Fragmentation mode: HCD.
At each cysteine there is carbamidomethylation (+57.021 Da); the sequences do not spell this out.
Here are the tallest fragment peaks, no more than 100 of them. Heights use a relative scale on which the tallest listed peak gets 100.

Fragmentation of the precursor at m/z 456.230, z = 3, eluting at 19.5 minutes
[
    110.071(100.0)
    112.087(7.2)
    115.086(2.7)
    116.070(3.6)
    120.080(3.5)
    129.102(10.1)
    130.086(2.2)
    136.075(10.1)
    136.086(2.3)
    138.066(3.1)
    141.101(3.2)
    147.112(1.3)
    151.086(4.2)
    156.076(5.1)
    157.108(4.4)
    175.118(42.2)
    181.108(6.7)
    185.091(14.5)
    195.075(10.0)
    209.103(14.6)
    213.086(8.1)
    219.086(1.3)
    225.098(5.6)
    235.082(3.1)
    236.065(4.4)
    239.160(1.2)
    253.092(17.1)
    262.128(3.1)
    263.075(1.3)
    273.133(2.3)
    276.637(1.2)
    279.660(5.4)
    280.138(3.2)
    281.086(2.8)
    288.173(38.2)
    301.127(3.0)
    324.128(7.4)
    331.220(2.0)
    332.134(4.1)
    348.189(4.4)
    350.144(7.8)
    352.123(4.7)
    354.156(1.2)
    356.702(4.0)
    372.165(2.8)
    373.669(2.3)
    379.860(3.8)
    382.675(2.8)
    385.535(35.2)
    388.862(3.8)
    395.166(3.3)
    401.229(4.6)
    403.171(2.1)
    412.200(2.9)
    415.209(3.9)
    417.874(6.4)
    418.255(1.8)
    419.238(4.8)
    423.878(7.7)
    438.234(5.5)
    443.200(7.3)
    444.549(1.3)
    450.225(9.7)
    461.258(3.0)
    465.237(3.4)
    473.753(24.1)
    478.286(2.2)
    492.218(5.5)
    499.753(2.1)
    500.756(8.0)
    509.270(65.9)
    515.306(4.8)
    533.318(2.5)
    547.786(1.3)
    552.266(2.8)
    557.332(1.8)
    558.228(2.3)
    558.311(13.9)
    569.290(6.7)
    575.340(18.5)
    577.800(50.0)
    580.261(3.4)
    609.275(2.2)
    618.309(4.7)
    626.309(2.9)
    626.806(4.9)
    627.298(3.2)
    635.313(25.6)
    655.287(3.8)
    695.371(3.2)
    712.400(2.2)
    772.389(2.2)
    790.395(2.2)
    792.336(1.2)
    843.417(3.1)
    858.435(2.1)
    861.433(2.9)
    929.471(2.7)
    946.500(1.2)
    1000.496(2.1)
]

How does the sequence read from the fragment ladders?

A neutral mass of 1365.668 Da follows from the precursor at m/z 456.230 with charge 3+.

Start at 19.018 (water plus a proton) and follow the y series from the C-terminus:
y1 175.118: +156.100 = R
y2 331.220: +156.102 = R
y3 478.286: +147.066 = F
y4 575.340: +97.054 = P
y5 712.400: +137.060 = H
y7 946.500: +234.100 = tentatively A + Y, or F + S, or H + P, order unknown
Delta (MH+ - last y): 420.18 = a gap, left open

In the b series, reading runs from the N-terminus and begins at a proton (1.007):
b2 213.086: +212.079 = tentatively D + P, order unknown
b3 350.144: +137.058 = H
b5 492.218: +142.074 = tentatively A + A
b6 655.287: +163.069 = Y
b7 792.336: +137.049 = H

Joining the ladders at b 350.144 and y 946.500: 71.04 = A
Joining the ladders at b 492.218 and y 946.500: 71.04 = A

These singly charged ions give only part of the sequence: <212.079>HAAYHPFRR.

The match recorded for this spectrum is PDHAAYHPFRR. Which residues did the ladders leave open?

The gap of 212.079 is PD, calculated 212.080.
Its calculated mass is 1365.669 Da, and the precursor gives 1365.668.

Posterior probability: 99%
Peak identities: 175.118 (y1), 331.220 (y2), 478.286 (y3), 575.340 (y4), 288.173 (y4++), 712.400 (y5), 356.702 (y5++), 438.234 (y6++), 946.500 (y7), 473.753 (y7++), 509.270 (y8++), 577.800 (y9++), 385.535 (y9+++), 635.313 (y10++), 423.878 (y10+++), 213.086 (b2), 350.144 (b3), 492.218 (b5), 655.287 (b6), 792.336 (b7), 157.108 (y1-H2O), 461.258 (y3-NH3), 557.332 (y4-H2O), 558.311 (y4-NH3), 279.660 (y4-NH3++), 695.371 (y5-NH3), 348.189 (y5-NH3++), 858.435 (y6-NH3), 929.471 (y7-NH3), 465.237 (y7-NH3++), 500.756 (y8-NH3++), 569.290 (y9-NH3++), 626.309 (y10-H2O++), 626.806 (y10-NH3++), 195.075 (b2-H2O), 332.134 (b3-H2O), 403.171 (b4-H2O), 185.091 (a2), 450.225 (prec-H2O+++), 181.108 (HA-CO internal), 209.103 (HA internal), 225.098 (DH-CO internal), 253.092 (DH internal), 273.133 (YH-CO internal), 280.138 (HAA internal), 301.127 (YH internal), 324.128 (DHA internal), 372.165 (AYH internal), 395.166 (DHAA internal), 401.229 (PFR internal), 443.200 (HAAY internal), 110.071 (imm H), 112.087 (imm R-NH3), 120.080 (imm F), 136.075 (imm Y)